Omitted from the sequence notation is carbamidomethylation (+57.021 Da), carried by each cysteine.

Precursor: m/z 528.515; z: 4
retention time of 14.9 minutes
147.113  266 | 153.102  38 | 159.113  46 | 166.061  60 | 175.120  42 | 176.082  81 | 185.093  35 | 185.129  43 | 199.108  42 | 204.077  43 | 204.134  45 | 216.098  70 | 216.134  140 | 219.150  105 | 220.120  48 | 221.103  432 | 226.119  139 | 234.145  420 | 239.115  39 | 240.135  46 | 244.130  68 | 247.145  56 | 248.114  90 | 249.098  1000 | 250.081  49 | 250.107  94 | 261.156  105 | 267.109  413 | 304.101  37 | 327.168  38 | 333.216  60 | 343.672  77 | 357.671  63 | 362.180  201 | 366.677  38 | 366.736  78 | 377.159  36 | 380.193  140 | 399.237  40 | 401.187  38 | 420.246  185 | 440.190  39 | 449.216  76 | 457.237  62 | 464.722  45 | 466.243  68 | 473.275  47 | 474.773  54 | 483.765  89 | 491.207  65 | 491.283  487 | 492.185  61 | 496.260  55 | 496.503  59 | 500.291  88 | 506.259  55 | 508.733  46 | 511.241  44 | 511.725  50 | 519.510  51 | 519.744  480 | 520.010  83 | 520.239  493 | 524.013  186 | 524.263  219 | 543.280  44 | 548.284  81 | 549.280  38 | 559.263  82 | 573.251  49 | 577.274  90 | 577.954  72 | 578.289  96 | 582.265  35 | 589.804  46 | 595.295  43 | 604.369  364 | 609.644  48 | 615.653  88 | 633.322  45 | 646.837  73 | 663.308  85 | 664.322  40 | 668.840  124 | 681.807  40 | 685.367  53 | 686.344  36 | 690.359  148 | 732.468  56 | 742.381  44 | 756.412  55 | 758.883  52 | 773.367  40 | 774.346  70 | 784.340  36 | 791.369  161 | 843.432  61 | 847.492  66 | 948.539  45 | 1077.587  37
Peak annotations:
- y1+, 147.11
- y2+, 234.15
- y3+, 333.22
- y4+, 420.25
- y5+, 491.28
- y6+, 604.37
- y7+, 732.47
- y7++, 366.74
- y8+, 847.49
- y9+, 948.54
- y9++, 474.77
- y10+, 1077.59
- y12++, 646.84
- y13++, 690.36
- y14++, 758.88
- y14+++, 506.26
- y16+++, 577.95
- y17+++, 615.65
- b2+, 267.11
- b3+, 380.19
- b5+, 595.30
- b6++, 366.68
- b10++, 582.27
- y2-H2O+, 216.13
- y5-H2O+, 473.28
- b2-H2O+, 249.10
- b3-H2O+, 362.18
- b4-H2O+, 449.22
- b5-H2O+, 577.27
- b6-H2O++, 357.67
- b7-H2O++, 401.19
- b9-H2O++, 508.73
- b10-H2O++, 573.25
- a2+, 239.12
- parent-H2O++++, 524.01
- parent-NH3++++, 524.26
- internal LA, 185.13
- internal SQ, 216.10
- internal DK, 244.13
- internal SQHS, 440.19
- internal HLSQ, 466.24
- y16+++ M+1, 578.29
Candidate peptides:
- EHLSQHSSQETDKLASVSK | 0.99
PTMs: none; Formula: C87H143N27O34; Calculated mass: 2110.0291 Da; Share of listed intensity explained: 55%; Backbone bonds with an ion: 15 of 18; Neutral mass: 2110.031 Da; Order taken from the database: E1-H2, S4-Q5, S8-Q9

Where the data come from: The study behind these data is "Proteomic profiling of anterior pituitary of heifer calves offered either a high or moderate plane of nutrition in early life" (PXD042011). The sample analysed here came from Bos taurus. Recorded for this sample: material: anterior pituitary; time: 21 weeks of age. Protease used: trypsin. Instrument and fragmentation method: Q Exactive HF, HCD.